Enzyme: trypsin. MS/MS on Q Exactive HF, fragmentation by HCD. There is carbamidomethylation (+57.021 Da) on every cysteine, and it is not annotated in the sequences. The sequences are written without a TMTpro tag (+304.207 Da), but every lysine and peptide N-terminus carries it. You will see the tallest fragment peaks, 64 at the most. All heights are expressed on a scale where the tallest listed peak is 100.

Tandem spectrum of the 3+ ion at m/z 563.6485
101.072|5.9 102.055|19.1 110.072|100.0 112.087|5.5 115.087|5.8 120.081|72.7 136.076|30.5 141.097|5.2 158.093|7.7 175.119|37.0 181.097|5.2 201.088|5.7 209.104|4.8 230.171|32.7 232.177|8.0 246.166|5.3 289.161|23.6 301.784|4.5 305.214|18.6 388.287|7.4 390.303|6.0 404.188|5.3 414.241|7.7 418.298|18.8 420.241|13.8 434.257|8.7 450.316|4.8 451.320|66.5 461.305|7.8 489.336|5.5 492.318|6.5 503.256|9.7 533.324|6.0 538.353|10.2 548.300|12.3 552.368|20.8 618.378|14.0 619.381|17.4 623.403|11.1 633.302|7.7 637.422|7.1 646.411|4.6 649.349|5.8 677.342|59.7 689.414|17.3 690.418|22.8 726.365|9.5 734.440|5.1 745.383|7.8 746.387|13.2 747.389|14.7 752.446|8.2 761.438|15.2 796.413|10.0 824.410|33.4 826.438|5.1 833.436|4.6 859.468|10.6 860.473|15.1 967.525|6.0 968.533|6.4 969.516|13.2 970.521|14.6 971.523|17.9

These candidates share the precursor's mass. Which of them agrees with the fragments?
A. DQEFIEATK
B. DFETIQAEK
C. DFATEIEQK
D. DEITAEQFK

(A)

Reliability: very high
Fragment annotation: 451.320 -> y1; 552.368 -> y2; 623.403 -> y3; 752.446 -> y4; 420.241 -> b1; 548.300 -> b2; 677.342 -> b3; 824.410 -> b4; 734.440 -> y4-H2O; 649.349 -> a3; 796.413 -> a4; 101.072 -> immonium Q; 102.055 -> immonium E; 120.081 -> immonium F; 305.214 -> tag ion